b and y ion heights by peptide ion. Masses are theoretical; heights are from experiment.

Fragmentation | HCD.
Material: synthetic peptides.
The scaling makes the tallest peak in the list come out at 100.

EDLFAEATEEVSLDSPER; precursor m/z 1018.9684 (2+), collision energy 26
'175.119','6' <y1>
'245.077','16' <b2>
'358.161','40' <b3>
'401.214','25' <y3>
'488.246','45' <y4>
'505.229','18' <b4>
'576.266','29' <b5>
'603.273','39' <y5>
'705.309','26' <b6>
'716.357','27' <y6>
'731.339','2' <y13^2>
'776.346','24' <b7>
'803.389','100' <y7>
'840.392','9' <y15^2>
'877.394','15' <b8>
'896.934','2' <y16^2>
'902.458','40' <y8>
'1006.436','11' <b9>
'1031.500','52' <y9>
'1135.479','17' <b10>
'1160.543','45' <y10>
'1234.547','17' <b11>
'1261.591','75' <y11>
'1332.628','63' <y12>
'1461.670','46' <y13>
'1532.708','38' <y14>
'1679.776','2' <y15>

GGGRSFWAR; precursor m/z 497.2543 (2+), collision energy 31
'115.050','10' <b2>
'172.072','5' <b3>
'175.119','100' <y1>
'246.156','19' <y2>
'328.173','16' <b4>
'374.680','5' <b7^2>
'410.198','4' <b8^2>
'411.722','4' <y6^2>
'415.205','13' <b5>
'432.235','29' <y3>
'440.233','6' <y7^2>
'468.744','4' <y8^2>
'562.273','24' <b6>
'579.304','32' <y4>
'666.336','90' <y5>
'748.353','45' <b7>
'819.390','55' <b8>

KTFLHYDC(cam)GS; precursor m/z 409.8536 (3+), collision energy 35
'106.050','100' <y1>
'163.071','12' <y2>
'230.150','6' <b2>
'314.184','11' <b5^2>
'323.102','1' <y3>
'377.218','3' <b3>
'395.716','11' <b6^2>
'453.229','41' <b7^2>
'490.302','7' <b4>
'533.245','2' <b8^2>
'561.755','1' <b9^2>
'627.361','18' <b5>
'790.425','2' <b6>
'905.452','4' <b7>

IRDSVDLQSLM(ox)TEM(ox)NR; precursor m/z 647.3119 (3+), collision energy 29
'175.119','5' <y1>
'270.192','2' <b2>
'289.162','6' <y2>
'333.647','2' <y5^2>
'343.677','9' <b6^2>
'385.219','2' <b3>
'400.219','15' <b7^2>
'407.165','11' <y6^2>
'436.197','12' <y3>
'463.707','8' <y7^2>
'464.248','9' <b8^2>
'472.251','2' <b4>
'507.223','4' <y8^2>
'507.764','15' <b9^2>
'564.306','2' <b10^2>
'565.240','19' <y4>
'571.320','10' <b5>
'637.824','3' <b11^2>
'666.288','56' <y5>
'686.347','100' <b6>
'688.348','2' <b12^2>
'799.431','52' <b7>
'813.323','58' <y6>
'926.407','16' <y7>
'927.489','34' <b8>
'1013.439','33' <y8>
'1014.521','30' <b9>
'1127.605','8' <b10>
'1141.498','2' <y9>
'1274.641','2' <b11>

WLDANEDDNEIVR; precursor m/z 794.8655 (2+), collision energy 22
'175.119','16' <y1>
'274.187','16' <y2>
'300.171','44' <b2>
'387.271','9' <y3>
'415.198','21' <b3>
'486.235','16' <b4>
'516.314','4' <y4>
'552.252','2' <y9^2>
'600.278','7' <b5>
'630.357','9' <y5>
'645.284','9' <y11^2>
'701.826','11' <y12^2>
'729.320','10' <b6>
'745.384','14' <y6>
'844.347','6' <b7>
'860.411','42' <y7>
'959.374','3' <b8>
'989.453','27' <y8>
'1103.496','40' <y9>
'1174.533','25' <y10>
'1202.460','2' <b10>
'1289.560','100' <y11>
'1315.544','3' <b11>
'1402.645','7' <y12>
'1414.612','4' <b12>

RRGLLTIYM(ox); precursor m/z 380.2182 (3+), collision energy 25
'157.108','1' <b2^2>
'166.053','59' <y1>
'185.619','1' <b3^2>
'298.703','2' <b5^2>
'313.210','1' <b2>
'329.117','18' <y2>
'349.227','33' <b6^2>
'405.769','100' <b7^2>
'487.301','97' <b8^2>
'697.447','2' <b6>
'810.531','12' <b7>

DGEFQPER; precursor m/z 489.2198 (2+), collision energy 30
'173.056','18' <b2>
'175.119','16' <y1>
'302.098','40' <b3>
'338.674','3' <y5^2>
'401.214','100' <y3>
'449.167','6' <b4>
'529.273','37' <y4>
'676.341','62' <y5>
'805.384','7' <y6>
'862.405','2' <y7>

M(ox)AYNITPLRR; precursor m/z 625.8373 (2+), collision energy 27
'175.119','100' <y1>
'219.080','27' <b2>
'382.143','20' <b3>
'496.186','12' <b4>
'516.801','28' <y8^2>
'541.357','23' <y4>
'552.320','14' <y9^2>
'642.405','18' <y5>
'1076.556','39' <b9>

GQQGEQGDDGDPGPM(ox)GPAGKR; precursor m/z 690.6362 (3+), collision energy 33
'175.119','6' <y1>
'186.087','17' <b2>
'314.146','5' <b3>
'360.235','2' <y3>
'415.221','17' <y8^2>
'443.732','4' <y9^2>
'492.258','100' <y10^2>
'528.325','4' <y5>
'578.282','3' <y12^2>
'585.347','9' <y6>
'693.309','4' <y14^2>
'721.820','13' <y15^2>
'732.382','2' <y7>
'785.849','6' <y16^2>
'829.435','6' <y8>
'850.371','4' <y17^2>
'878.881','20' <y18^2>
'886.456','5' <y9>
'983.509','21' <y10>
'1087.392','4' <b11>
'1155.557','3' <y12>

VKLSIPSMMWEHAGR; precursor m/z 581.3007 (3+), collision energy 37
'175.119','25' <y1>
'220.622','14' <y4^2>
'228.171','37' <b2>
'232.140','18' <y2>
'271.189','7' <b5^2>
'285.143','3' <y5^2>
'303.178','39' <y3>
'341.255','23' <b3>
'378.183','10' <y6^2>
'428.287','4' <b4>
'440.236','85' <y4>
'443.703','11' <y7^2>
'509.223','15' <y8^2>
'541.371','8' <b5>
'552.739','20' <y9^2>
'569.279','65' <y5>
'601.266','85' <y10^2>
'657.808','4' <y11^2>
'725.456','3' <b7>
'755.358','100' <y6>
'856.496','2' <b8>
'886.399','61' <y7>
'987.537','2' <b9>
'1017.439','31' <y8>
'1104.471','49' <y9>
'1201.524','98' <y10>
'1401.640','2' <y12>